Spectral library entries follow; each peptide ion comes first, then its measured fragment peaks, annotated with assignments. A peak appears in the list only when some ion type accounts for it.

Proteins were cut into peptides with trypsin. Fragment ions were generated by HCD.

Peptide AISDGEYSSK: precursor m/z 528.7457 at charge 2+
129.103 100 y1-18
130.087 30 y1-17
136.076 38 immonium Y
147.113 45 y1
157.134 77 a2
185.129 16 b2
234.147 8 y2
244.166 30 a3
321.178 12 y3
484.241 10 y4
670.304 13 y6
872.365 31 y8
Assignment confidence: firm, 99%

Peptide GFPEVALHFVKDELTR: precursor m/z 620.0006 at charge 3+
110.072 45 immonium H
120.081 100 immonium F
175.120 29 y1
177.103 58 a2
199.109 23 internal PE-28
205.098 6 b2
227.104 33 internal PE
251.152 6 internal LH
326.173 11 internal PEV
397.209 12 internal PEVA
510.296 6 internal PEVAL
551.972 22 y14^3
572.812 18 y9^2
629.355 11 y10^2
633.325 13 y5
647.356 10 internal PEVALH
664.874 14 y11^2
714.407 28 y12^2
761.420 19 y6
770.424 7 y13-17^2
778.930 22 y13^2
827.455 20 y14^2
860.488 20 y7
1007.556 29 y8
1144.617 18 y9
Assignment confidence: firm, 99%